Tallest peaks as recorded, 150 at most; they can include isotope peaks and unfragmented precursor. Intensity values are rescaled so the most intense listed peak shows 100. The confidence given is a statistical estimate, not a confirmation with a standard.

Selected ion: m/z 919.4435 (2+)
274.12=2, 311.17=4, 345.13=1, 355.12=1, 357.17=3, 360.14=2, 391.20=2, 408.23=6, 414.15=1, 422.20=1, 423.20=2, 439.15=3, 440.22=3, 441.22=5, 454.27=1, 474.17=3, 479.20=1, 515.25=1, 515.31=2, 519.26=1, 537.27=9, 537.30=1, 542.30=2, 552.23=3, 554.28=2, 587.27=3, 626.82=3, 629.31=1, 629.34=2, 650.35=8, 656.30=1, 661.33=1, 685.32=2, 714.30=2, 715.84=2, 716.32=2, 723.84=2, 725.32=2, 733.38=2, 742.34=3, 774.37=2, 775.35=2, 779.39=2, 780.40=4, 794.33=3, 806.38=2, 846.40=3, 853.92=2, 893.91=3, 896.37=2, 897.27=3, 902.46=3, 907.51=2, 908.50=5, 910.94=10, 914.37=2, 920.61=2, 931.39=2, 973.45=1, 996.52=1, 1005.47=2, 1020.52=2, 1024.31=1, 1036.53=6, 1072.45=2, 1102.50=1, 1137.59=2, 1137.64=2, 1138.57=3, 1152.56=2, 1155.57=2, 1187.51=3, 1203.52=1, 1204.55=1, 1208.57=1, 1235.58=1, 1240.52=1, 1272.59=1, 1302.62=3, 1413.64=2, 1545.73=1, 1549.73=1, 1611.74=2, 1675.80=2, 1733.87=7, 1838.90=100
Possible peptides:
#1 NLTEENTEKELENFK, 0.99
PTMs: none
Elemental formula: C78H124N20O31
Theoretical neutral mass: 1836.8741 Da
Error: -0.9 ppm
Share of listed intensity explained: 23%
Cleavages seen: 9 of 14
Stretches of unproven order: N1-E5, N13-F14
Matched peaks:
  311.17 b3-H2O+
  360.14 internal-TEE
  391.20 y3-NH3+
  408.23 y3+
  440.22 b4-H2O+
  519.26 y4-H2O+
  537.27 y4+
  587.27 b5+
  650.35 y5+
  715.84 b12++
  779.39 y6+
  846.40 b14++
  853.92 y14-NH3++
  910.94 precursor-NH3++
  914.37 b8-NH3+
  931.39 b8+
  1036.53 y8+
  1137.59 y9+
  1413.64 b12-NH3+

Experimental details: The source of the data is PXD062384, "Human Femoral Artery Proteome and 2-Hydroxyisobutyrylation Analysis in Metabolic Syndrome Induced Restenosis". The analysed material came from Homo sapiens. The sample was digested using trypsin. Mass spectrometer used: timsTOF Pro. These are deconvoluted peaks, so an ion of higher charge, the precursor included, can appear at its 1+ m/z.